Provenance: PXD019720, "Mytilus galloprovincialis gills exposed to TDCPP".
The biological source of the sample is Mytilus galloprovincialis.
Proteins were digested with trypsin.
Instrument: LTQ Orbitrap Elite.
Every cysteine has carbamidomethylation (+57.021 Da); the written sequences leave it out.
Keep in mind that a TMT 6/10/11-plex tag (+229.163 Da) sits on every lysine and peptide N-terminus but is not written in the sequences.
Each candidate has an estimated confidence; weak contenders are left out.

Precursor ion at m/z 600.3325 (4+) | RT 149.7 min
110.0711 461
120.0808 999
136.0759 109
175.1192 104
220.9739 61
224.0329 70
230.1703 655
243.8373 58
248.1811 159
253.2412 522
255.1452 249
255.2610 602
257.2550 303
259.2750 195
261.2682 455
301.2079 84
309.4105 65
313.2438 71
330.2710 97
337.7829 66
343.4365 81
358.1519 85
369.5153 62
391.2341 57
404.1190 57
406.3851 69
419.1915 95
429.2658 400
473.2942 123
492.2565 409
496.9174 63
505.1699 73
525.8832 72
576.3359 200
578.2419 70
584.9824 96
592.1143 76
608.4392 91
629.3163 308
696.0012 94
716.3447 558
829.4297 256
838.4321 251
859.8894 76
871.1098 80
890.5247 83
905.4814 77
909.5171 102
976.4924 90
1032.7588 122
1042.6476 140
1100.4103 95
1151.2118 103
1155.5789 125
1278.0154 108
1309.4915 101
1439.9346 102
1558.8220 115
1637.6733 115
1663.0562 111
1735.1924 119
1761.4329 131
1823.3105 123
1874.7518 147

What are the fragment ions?
imm(H) 110.0711, imm(F) 120.0808, imm(Y) 136.0759, y1 175.1192, cleaved tag 230.1703, y2-NH3 255.1452, b1 301.2079, internal HGY 358.1519, b2 429.2658, y4 492.2565, b3 576.3359, y5 629.3163, y6 716.3447, y7 829.4297, b5 838.4321, y8 976.4924

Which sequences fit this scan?
  AQFFDKVQFLSHGYPR (0.99)

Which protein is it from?
NADH dehydrogenase [ubiquinone] 1 alpha subcomplex subunit 9, mitochondrial (MGAL_10B029615, A0A8B6DFM5), residues 310 to 325; number of other genes with the same peptide: 2.

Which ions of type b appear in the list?
b1, b2, b3 and b5.

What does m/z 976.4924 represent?
The annotation at m/z 976.4924 is y8, which stands for the last 8 residues (FLSHGYPR), charge 1+.